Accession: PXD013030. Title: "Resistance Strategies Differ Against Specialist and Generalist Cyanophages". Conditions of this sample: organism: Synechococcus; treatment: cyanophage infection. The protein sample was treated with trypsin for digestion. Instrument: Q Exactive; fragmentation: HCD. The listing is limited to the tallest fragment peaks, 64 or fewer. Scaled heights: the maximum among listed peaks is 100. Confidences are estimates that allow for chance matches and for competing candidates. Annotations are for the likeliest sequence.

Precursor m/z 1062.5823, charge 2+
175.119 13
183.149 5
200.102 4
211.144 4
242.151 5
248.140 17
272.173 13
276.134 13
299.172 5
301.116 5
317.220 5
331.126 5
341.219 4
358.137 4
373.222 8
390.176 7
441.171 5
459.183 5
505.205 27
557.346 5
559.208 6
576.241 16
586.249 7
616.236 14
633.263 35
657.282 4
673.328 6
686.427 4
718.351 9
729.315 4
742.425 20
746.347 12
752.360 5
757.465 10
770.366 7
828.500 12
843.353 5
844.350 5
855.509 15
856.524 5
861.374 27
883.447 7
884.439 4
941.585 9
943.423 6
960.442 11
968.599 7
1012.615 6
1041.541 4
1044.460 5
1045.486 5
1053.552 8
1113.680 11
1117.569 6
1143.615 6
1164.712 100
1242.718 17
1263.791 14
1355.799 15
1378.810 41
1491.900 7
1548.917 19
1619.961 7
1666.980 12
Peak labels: [(1164.712, "y12"), (1378.810, "y14"), (633.263, "b6"), (861.374, "b8"), (505.205, "b4"), (742.425, "y8"), (1548.917, "y16"), (248.140, "a2"), (576.241, "b5"), (855.509, "y9"), (616.236, "b6-NH3"), (1263.791, "y13"), (272.173, "y2"), (276.134, "b2"), (175.119, "y1"), (746.347, "b7"), (960.442, "b9"), (718.351, "a7"), (373.222, "y3"), (968.599, "y10"), (1491.900, "y15"), (390.176, "b3"), (1619.961, "y17"), (559.208, "b5-NH3"), (943.423, "b9-NH3"), (242.151, "internal AGI"), (844.350, "b8-NH3"), (301.116, "internal NDA"), (557.346, "y5"), (299.172, "internal LGGA"), (843.353, "b8-H2O"), (341.219, "internal ILGG"), (200.102, "internal GAA"), (729.315, "b7-NH3"), (358.137, "internal NDAG")]
Hits:
  [Carbamidomethyl]-AFNDAGIDVPVILGGAALTPR, probability 0.40
Precursor neutral mass: 2123.150 Da